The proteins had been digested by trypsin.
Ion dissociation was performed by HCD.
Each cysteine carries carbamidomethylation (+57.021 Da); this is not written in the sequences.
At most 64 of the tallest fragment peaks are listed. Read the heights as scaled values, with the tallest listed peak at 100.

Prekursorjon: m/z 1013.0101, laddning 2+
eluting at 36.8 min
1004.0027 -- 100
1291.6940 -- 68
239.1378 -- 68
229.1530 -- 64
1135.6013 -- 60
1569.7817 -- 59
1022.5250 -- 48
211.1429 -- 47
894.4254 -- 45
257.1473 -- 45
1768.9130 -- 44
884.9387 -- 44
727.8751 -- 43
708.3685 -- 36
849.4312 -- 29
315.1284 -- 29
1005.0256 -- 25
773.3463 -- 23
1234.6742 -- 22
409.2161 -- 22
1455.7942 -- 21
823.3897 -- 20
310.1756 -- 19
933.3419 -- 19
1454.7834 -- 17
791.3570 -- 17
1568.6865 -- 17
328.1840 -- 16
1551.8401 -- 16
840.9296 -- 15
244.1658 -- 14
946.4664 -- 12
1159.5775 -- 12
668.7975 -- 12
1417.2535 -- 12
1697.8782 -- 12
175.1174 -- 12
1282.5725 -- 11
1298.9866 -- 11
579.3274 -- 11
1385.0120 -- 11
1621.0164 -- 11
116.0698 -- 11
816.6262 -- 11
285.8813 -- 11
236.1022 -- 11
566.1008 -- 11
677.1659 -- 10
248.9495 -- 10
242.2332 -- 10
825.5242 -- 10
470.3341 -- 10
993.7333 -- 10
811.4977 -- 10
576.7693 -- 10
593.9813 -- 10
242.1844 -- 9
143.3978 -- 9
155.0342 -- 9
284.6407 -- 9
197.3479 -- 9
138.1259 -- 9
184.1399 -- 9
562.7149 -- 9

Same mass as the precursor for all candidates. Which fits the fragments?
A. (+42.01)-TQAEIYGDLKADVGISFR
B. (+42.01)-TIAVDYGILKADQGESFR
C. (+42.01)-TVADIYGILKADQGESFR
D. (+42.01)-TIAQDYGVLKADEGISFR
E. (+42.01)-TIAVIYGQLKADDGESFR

D, namely (+42.01)-TIAQDYGVLKADEGISFR.

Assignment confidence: almost certain, 99%
Peaks accounted for: 175.12 [y1], 409.22 [y3], 579.33 [y5], 708.37 [y6], 823.39 [y7], 894.43 [y8], 1022.53 [y9], 1135.60 [y10], 1234.67 [y11], 1291.69 [y12], 1454.78 [y13], 727.88 [y13++], 1569.78 [y14], 1697.88 [y15], 849.43 [y15++], 1768.91 [y16], 884.94 [y16++], 257.15 [b2], 328.18 [b3], 791.36 [b7], 840.93 [y15-NH3++], 239.14 [b2-H2O], 310.18 [b3-H2O], 773.35 [b7-H2O], 116.07 [a1], 229.15 [a2], 1004.00 [p-H2O++], 242.18 [internal LK], 315.13 [internal AQD], 1455.79 [y13 isotope]